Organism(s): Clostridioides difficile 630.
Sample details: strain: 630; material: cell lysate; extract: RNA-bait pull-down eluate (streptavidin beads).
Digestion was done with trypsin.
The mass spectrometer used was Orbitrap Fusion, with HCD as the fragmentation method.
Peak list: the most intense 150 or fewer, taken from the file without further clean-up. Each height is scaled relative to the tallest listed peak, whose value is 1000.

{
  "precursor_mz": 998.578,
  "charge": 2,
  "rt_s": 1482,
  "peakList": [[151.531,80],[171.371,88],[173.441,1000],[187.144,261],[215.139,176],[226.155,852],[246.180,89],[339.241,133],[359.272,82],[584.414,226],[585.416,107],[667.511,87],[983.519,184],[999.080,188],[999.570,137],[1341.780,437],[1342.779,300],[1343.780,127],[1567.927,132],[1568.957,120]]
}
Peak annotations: [(246.180, "y2"), (584.414, "y5"), (1341.780, "y12"), (215.139, "b2"), (187.144, "a2"), (339.241, "internal-PKI"), (585.416, "y5 iso1"), (1342.779, "y12 iso1"), (1343.780, "y12 iso2")]
Candidate: TISQPKPELSPYAPKIVK - fairly high, 90%
Elemental formula: C93H154N22O26 | Calculated monoisotopic mass: 1995.1405 Da | Matched intensity: 39% | Cleavages seen: 4 of 17 | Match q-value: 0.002 | Observed mass: 1995.141 Da